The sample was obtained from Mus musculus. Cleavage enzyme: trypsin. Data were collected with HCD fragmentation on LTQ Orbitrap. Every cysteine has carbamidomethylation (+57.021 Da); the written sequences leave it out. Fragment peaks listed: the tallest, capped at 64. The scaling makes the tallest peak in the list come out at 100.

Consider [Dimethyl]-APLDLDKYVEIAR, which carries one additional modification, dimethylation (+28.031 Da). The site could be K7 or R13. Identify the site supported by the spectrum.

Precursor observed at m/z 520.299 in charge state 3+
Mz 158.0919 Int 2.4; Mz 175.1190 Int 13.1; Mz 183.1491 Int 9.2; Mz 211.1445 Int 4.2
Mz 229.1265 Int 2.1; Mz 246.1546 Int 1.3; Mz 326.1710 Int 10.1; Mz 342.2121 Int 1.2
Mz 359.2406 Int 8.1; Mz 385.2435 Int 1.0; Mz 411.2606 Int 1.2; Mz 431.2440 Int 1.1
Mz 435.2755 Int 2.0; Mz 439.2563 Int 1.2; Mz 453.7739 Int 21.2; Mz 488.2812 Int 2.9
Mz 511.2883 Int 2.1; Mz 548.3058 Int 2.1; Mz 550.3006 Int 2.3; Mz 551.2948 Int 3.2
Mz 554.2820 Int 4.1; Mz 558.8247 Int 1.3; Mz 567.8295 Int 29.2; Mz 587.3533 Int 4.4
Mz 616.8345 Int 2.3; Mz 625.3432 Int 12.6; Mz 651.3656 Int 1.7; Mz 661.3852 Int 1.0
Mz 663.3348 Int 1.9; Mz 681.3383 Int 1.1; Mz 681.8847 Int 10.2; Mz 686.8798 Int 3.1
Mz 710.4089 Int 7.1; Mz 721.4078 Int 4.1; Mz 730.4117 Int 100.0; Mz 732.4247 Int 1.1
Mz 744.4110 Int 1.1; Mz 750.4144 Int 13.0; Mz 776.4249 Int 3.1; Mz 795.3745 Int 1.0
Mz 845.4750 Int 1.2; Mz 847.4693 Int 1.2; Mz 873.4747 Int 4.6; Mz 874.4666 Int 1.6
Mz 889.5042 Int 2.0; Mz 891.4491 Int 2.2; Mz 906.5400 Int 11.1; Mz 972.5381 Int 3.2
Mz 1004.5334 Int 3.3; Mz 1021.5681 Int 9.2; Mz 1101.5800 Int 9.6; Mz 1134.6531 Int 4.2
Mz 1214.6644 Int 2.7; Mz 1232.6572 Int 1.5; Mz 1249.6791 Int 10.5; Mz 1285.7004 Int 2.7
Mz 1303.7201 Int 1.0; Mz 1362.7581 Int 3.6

The modification is on K7: [Dimethyl]-APLDLDK[Dimethyl]YVEIAR. For y(1) at 175.1190, y(3) at 359.2406 and y(6) at 750.4144, K7 gives a match and placement on R13 gives none.

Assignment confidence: fairly confident
Fragment ions:
- 158.0919: y(1)-17
- 175.1190: y(1)
- 183.1491: int. PL-28
- 211.1445: int. PL
- 229.1265: y(2)-17
- 246.1546: y(2)
- 326.1710: int. PLD
- 342.2121: y(3)-17
- 359.2406: y(3)
- 385.2435: int. LDK[Dimethyl]
- 439.2563: int. PLDL
- 453.7739: y(7)^2
- 488.2812: y(4)
- 511.2883: y(8)^2
- 548.3058: int. LDK[Dimethyl]Y
- 554.2820: int. PLDLD
- 558.8247: y(9)-18^2
- 567.8295: y(9)^2
- 587.3533: y(5)
- 616.8345: y(10)-17^2
- 625.3432: y(10)^2
- 681.8847: y(11)^2
- 710.4089: int. PLDLDK[Dimethyl]
- 721.4078: y(12)-18^2
- 730.4117: y(12)^2
- 750.4144: y(6)
- 906.5400: y(7)
- 972.5381: b(8)
- 1004.5334: y(8)-17
- 1021.5681: y(8)
- 1134.6531: y(9)
- 1232.6572: y(10)-17
- 1249.6791: y(10)
- 1362.7581: y(11)